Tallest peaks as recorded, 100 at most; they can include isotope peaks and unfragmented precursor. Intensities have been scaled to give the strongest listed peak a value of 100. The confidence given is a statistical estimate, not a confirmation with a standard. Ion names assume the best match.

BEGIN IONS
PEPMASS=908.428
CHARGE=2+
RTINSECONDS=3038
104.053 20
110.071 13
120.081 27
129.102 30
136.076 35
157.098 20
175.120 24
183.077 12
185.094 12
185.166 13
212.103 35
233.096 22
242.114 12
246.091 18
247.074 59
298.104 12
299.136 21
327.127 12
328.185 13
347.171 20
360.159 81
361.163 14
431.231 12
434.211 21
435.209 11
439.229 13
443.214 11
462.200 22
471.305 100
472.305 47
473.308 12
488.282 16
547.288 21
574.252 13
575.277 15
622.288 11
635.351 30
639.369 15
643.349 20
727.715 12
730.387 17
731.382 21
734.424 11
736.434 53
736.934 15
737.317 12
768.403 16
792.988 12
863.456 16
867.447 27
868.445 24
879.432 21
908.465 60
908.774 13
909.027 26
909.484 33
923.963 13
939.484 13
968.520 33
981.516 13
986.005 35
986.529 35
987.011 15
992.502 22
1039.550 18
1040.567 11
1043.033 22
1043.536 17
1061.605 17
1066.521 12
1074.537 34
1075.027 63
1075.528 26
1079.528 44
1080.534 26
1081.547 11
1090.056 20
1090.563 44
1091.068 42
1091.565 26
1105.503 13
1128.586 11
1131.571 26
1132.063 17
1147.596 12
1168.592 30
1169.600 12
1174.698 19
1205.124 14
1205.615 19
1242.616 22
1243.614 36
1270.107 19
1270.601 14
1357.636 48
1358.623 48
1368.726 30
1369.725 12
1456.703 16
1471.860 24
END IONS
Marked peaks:
488.282: y4
635.351: y5
734.424: y6
863.456: y7
992.502: y8
1079.528: y9
1242.616: y10
1357.636: y11
1456.703: y12
247.074: b2
360.159: b3
574.252: b5
737.317: b6
129.102: y1-H2O
328.185: DLV internal
443.214: DLVD internal
104.053: immonium M
120.081: immonium F
136.076: immonium Y
361.163: b3 13C
1080.534: y9 13C
1081.547: y9 13C2
Possible sequences: {"MDLVDYSEEVFNNIK": 0.99}
Calculated monoisotopic mass: 1814.8397 Da
Bond coverage: 10 of 14
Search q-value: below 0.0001
Taxon: Cellulophaga lytica
Probable second peptide in the scan: SPGGYLGEDIDVLYDFIHSGDPAKR, 3+, precursor 907.78. Ions: y1 175.120, b2 185.094, b3 242.114, b4 299.136, b5 462.200, y4 471.305, y6 643.349, y7 730.387, y8 867.447

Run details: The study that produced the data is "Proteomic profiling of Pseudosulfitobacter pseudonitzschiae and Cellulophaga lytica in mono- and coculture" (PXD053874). The study's record names Cellulophaga lytica and Pseudosulfitobacter pseudonitzschiae. Sample details: material: cells from agar colonies; medium: RMAR agar (1.2% agar). Digestion was done with trypsin. MS/MS on Orbitrap Exploris 480, fragmentation by HCD.